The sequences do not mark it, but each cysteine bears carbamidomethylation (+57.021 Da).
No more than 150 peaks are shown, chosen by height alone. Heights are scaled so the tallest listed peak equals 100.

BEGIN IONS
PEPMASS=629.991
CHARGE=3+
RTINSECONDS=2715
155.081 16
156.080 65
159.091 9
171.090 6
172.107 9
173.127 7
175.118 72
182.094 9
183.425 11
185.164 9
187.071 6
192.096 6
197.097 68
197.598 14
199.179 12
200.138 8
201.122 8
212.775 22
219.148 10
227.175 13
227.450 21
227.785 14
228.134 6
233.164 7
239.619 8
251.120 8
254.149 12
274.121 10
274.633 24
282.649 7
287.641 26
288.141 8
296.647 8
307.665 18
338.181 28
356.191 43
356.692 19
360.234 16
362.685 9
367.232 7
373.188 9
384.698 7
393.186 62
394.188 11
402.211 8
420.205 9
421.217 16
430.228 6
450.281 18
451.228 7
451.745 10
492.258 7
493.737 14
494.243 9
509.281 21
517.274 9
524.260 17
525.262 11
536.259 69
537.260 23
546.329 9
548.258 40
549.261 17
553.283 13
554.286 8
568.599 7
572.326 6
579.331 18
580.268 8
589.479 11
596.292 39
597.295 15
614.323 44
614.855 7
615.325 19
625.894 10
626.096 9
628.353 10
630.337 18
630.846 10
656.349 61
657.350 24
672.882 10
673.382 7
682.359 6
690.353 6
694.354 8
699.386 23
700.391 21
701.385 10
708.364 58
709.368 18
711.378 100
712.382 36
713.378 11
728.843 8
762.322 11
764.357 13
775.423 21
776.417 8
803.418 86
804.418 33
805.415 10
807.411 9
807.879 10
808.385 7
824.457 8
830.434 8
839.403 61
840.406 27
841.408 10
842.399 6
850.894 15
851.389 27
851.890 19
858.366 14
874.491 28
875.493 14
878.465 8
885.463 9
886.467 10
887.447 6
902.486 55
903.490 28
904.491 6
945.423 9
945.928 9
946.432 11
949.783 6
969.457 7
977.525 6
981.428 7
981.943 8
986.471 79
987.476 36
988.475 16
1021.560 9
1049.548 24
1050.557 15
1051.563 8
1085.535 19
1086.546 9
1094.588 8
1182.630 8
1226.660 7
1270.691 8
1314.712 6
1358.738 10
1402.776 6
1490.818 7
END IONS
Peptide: RPPSAFFVFMEEFRK [0.99]
Formula: C90H130N22O21S | Intensity explained: 34% | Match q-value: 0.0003
Fragment matches: b7 2+ (402.211), y6 2+ (420.205), b4-NH3 (421.217), y3 (450.281), b8 2+ (451.745), b5-NH3 (492.258), y7 2+ (493.737), y7 2+ isotope (494.243), b5 (509.281), a6 (628.353), b6 (656.349), b6 isotope (657.350), y5 (708.364), y5 isotope (709.368), a7 (775.423), b7 (803.418), b7 isotope (804.418), b7 2nd isotope (805.415), y6 (839.403), y6 isotope (840.406), y6 2nd isotope (841.408), a8 (874.491), a8 isotope (875.493), b8-NH3 (885.463), b8 (902.486), b8 isotope (903.490), b8 2nd isotope (904.491), y7-NH3 (969.457), y7 (986.471), y7 isotope (987.476), y7 2nd isotope (988.475), a9 (1021.560), b9 (1049.548), b9 isotope (1050.557), b9 2nd isotope (1051.563), y8 (1085.535), y8 isotope (1086.546)

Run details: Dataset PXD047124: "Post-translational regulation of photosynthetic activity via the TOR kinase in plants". This sample is of Nicotiana benthamiana origin. Sample details: material: leaf; treatment: vehicle (DMSO). The proteins had been digested by trypsin. Precursors were fragmented using HCD; instrument: Q Exactive.